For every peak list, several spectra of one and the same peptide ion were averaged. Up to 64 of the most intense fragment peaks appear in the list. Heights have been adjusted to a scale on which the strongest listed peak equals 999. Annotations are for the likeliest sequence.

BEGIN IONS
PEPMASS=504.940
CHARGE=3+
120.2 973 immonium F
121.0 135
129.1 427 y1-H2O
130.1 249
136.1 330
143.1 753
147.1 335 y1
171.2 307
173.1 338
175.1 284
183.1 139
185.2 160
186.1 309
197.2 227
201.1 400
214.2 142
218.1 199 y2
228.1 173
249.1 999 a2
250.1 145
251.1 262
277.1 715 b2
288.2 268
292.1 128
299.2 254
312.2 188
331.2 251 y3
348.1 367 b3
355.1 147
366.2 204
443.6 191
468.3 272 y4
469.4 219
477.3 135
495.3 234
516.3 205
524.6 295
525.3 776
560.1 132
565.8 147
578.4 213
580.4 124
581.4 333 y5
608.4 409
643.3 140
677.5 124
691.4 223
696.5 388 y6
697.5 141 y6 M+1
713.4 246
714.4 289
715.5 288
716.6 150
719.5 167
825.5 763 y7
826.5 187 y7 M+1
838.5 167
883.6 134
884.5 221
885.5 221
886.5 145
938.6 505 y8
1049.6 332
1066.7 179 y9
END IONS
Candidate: FEAVQIEDLHIAK
Conf.: firm, 99%
Competing matches: none
Modified residues: none

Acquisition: The sample was obtained from Zea mays. Fragmentation = HCD. Fragment m/z values are accurate only to about 0.5.